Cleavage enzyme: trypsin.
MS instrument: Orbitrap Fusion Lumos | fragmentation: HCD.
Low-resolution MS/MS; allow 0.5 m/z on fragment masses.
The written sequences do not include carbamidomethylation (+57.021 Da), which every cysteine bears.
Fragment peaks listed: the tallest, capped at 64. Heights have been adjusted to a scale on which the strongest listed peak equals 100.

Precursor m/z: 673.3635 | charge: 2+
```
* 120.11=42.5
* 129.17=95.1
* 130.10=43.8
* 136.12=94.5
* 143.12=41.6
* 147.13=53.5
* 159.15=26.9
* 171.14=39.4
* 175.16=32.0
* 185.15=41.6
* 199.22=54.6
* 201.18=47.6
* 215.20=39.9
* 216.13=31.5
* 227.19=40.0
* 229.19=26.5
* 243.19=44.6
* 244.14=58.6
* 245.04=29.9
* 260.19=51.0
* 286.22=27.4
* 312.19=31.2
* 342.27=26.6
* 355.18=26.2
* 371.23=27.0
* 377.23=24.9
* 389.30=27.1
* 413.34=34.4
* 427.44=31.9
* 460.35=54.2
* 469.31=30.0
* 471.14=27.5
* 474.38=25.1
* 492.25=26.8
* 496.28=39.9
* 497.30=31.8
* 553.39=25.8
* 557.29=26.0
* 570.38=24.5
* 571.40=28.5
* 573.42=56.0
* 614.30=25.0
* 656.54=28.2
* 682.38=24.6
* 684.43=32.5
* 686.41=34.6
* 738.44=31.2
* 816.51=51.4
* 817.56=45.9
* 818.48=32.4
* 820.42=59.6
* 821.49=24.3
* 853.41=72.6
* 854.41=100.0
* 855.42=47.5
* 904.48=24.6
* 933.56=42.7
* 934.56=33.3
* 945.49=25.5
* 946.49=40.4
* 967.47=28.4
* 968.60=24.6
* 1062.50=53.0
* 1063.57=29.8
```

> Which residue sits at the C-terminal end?
Residue: lysine (K).

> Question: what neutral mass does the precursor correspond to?
The m/z less the proton mass (1.00728), all multiplied by 2, is 1344.712 Da.

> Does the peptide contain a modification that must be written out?
No modifications to list.

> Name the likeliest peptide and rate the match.
1. LGIELSQLDTEK, probability 0.99

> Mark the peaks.
ion	m/z
a2	143.12
y1	147.13
b2	171.14
y3	377.23
b4	413.34
y4	492.25
y7	820.42
y7 isotope	821.49
b8	854.41
b8 isotope	855.42
y8	933.56
y9	1062.50
y9 isotope	1063.57

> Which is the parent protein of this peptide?
Calponin-homology (CH) domain-containing protein (A0A913XYH0), residues 2642 to 2653; it is shared, with other genes numbering 2.

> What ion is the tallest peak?
The peak at m/z 854.41 is b8: the first 8 residues (LGIELSQL), charge 1+.